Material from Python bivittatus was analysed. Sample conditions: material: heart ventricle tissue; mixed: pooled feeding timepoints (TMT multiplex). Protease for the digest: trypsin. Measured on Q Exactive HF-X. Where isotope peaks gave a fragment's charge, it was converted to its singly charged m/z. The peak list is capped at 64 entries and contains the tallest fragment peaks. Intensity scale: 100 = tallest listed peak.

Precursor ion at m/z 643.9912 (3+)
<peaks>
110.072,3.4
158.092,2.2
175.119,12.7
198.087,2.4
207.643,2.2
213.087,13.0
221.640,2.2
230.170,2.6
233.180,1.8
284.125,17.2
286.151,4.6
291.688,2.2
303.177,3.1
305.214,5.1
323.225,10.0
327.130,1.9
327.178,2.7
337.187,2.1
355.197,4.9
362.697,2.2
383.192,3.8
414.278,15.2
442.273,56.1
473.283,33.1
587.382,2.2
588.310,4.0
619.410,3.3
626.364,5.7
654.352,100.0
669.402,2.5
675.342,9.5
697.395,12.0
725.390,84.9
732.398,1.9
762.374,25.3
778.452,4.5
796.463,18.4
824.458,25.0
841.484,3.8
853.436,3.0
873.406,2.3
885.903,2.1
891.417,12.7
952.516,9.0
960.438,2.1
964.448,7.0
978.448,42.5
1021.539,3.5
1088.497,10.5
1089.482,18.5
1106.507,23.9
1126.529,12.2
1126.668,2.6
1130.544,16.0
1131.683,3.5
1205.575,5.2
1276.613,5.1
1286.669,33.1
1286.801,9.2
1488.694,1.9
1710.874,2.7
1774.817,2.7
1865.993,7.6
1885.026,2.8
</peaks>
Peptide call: [+304.2071]-HPDAVQSESSDGLQR, probability 99%
PTMs: a TMTpro tag on the N-terminus | Theoretical neutral mass: 1928.9513 Da | Error: +0.3 ppm | Backbone bonds with an ion: 12 of 14 | Species: Python bivittatus | Stretches of unproven order: P2-D3, G12-L13
Ions assigned: {"y1": 175.119, "y2": 303.177, "y4": 473.283, "y5": 588.310, "y6": 675.342, "y7": 762.374, "y8": 891.417, "y9": 978.448, "y10": 1106.507, "y11": 1205.575, "y12": 1276.613, "y14": 1488.694, "b1": 442.273, "b1^2": 221.640, "b3": 654.352, "b4": 725.390, "b5": 824.458, "b6": 952.516, "y1-NH3": 158.092, "y2-NH3": 286.151, "y8-H2O": 873.406, "y9-H2O": 960.438, "y10-H2O": 1088.497, "y10-NH3": 1089.482, "b7-H2O": 1021.539, "a1": 414.278, "a3": 626.364, "a4": 697.395, "a5": 796.463, "PD internal": 213.087, "PDA internal": 284.125, "PDAV internal": 383.192, "H immonium": 110.072, "whole tag": 305.214}